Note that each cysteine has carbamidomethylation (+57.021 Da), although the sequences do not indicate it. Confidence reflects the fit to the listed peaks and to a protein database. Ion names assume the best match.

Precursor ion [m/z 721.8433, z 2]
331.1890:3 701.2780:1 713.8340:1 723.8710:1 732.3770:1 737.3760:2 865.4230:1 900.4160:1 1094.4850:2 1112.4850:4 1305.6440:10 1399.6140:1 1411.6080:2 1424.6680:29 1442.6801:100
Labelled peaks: 1305.64 [y12+], 1112.49 [b10+], 1094.49 [b10-H2O+], 737.38 [y7+], 900.42 [b8+]
What it could be:
1. HPVEDQPPPDPSK: 0.90
PTMs: none
Monoisotopic mass: 1441.6838 Da
Error: -8.1 ppm
Intensity explained: 12%
Backbone bonds with an ion: 4 of 12
From protein: NADH:ubiquinone reductase (non-electrogenic) (PDIGIT_LOCUS5317, A0A9W4UAD3)
Protein positions: 129-141
Species: Periconia digitata

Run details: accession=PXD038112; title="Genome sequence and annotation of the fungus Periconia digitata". Sample source (organism): Periconia digitata. Recorded for this sample: strain: Y3 (CNCM I-4278); material: mycelium. The sample was digested using trypsin. What were the spectra measured on? timsTOF Pro.